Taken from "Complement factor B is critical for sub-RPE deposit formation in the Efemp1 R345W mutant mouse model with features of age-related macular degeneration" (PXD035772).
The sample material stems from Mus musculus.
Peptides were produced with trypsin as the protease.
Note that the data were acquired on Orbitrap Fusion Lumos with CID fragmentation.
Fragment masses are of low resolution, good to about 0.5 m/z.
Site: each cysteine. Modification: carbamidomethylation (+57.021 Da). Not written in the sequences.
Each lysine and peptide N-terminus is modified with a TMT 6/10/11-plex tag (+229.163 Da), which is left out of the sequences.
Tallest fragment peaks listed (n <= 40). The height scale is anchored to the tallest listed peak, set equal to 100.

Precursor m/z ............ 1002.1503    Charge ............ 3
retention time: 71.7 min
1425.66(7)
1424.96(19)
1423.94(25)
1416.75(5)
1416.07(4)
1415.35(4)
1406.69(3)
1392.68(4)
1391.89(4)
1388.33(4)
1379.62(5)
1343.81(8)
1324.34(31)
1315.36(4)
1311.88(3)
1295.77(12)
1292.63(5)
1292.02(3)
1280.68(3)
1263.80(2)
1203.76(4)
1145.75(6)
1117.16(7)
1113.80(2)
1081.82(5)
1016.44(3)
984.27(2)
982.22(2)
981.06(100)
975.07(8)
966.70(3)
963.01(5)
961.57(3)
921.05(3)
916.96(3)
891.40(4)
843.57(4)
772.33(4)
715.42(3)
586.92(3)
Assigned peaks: 586.92 (b_10 2+), 772.33 (y_8), 843.57 (y_9), 891.40 (b_17 2+), 916.96 (y_20 2+), 1016.44 (b_9), 1081.82 (b_21 2+), 1117.16 (b_22 2+), 1145.75 (b_23 2+), 1203.76 (y_26 2+), 1280.68 (y_14), 1295.77 (y_28 2+), 1324.34 (y_29 2+), 1343.81 (b_27 2+)
Peptide: QGPSGSSGERGPP[+15.9949]GPMGPP[+15.9949]GLAGPP[+15.9949]GESGR [25%] or QGPSGSSGERGPPGPM[+15.9949]GPP[+15.9949]GLAGPP[+15.9949]GESGR [5%]
Observed mass: 3003.429 Da